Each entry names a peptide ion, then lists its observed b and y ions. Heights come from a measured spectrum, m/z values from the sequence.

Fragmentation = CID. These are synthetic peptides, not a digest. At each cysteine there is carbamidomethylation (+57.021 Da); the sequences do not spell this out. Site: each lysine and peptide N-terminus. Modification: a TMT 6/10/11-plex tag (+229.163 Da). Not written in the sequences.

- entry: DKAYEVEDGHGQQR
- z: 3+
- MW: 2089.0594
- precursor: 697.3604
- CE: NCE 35
idx	mz	I(rel) [%]	ion
1	303.178	1	y2
2	313.162	3	y5++
3	341.673	3	y6++
4	345.197	17	b1
5	351.731	5	b2++
6	387.250	10	b3++
7	399.186	2	y7++
8	431.236	2	y3
9	463.707	1	y8++
10	468.781	16	b4++
11	488.258	15	y4
12	513.242	4	y9++
13	533.303	82	b5++
14	577.763	2	y10++
15	582.837	34	b6++
16	625.316	10	y5
17	647.358	46	b7++
18	659.295	1	y11++
19	682.338	100	y6
20	702.455	2	b2
21	704.872	59	b8++
22	733.382	14	b9++
23	773.492	2	b3
24	797.365	18	y7
25	801.912	15	b10++
26	830.423	9	b11++
27	873.442	28	y13++
28	894.452	9	b12++
29	926.407	15	y8
30	936.555	6	b4
31	958.481	18	b13++
32	1025.476	15	y9
33	1065.598	8	b5
34	1154.518	6	y10
35	1164.667	3	b6
36	1293.709	1	b7
37	1317.582	3	y11
38	1388.619	1	y12
39	1408.736	4	b8
40	1465.757	2	b9

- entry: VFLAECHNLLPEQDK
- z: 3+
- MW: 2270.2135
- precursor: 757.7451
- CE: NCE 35
idx	mz	I(rel) [%]	ion
1	376.276	8	y1
2	423.232	4	y5++
3	479.774	1	y6++
4	491.303	3	y2
5	543.784	6	b7++
6	589.391	1	b3
7	600.805	44	b8++
8	619.361	4	y3
9	657.347	88	b9++
10	660.428	2	b4
11	661.867	2	y9++
12	713.889	100	b10++
13	741.882	4	y10++
14	748.404	1	y4
15	789.471	5	b5
16	826.937	3	b12++
17	845.457	93	y5
18	890.966	1	b13++
19	948.480	5	b14++
20	949.501	5	b6
21	958.541	13	y6
22	971.998	1	y14++
23	1071.625	4	y7
24	1086.560	1	b7
25	1185.668	2	y8
26	1426.771	1	b10

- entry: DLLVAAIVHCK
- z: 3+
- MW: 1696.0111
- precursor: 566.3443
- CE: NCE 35
idx	mz	I(rel) [%]	ion
1	337.186	53	y3++
2	345.197	2	b1
3	376.276	28	y1
4	386.720	13	y4++
5	443.263	4	y5++
6	458.281	3	b2
7	478.781	4	y6++
8	514.300	3	y7++
9	536.306	100	y2
10	571.365	7	b3
11	581.363	13	b9++
12	620.376	1	y9++
13	661.379	14	b10++
14	670.434	25	b4
15	673.365	88	y3
16	676.918	3	y10++
17	741.471	21	b5
18	772.434	35	y4
19	812.508	65	b6
20	885.518	3	y5
21	925.592	32	b7
22	956.555	1	y6
23	1024.660	25	b8
24	1027.592	1	y7

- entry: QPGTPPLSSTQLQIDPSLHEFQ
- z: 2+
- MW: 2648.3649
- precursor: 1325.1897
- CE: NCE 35
idx	mz	I(rel) [%]	ion
1	455.282	1	b2
2	512.303	2	b3
3	560.246	9	y4
4	613.351	22	b4
5	663.838	2	y11++
6	673.330	12	y5
7	727.867	2	y12++
8	760.362	2	y6
9	857.415	59	y7
10	920.540	12	b7
11	921.965	3	y16++
12	970.492	1	y17++
13	972.442	14	y8
14	1007.572	8	b8
15	1019.018	2	y18++
16	1069.542	6	y19++
17	1085.526	10	y9
18	1094.604	7	b9
19	1114.100	10	b19++
20	1146.579	15	y21++
21	1178.621	37	b20++
22	1195.652	48	b10
23	1213.585	6	y10
24	1252.155	33	b21++
25	1436.795	36	b12
26	1555.775	5	y13
27	1564.853	15	b13
28	1642.807	5	y14
29	1677.937	23	b14
30	1729.839	5	y15
31	1792.964	100	b15
32	1939.976	1	y17
33	1977.049	5	b17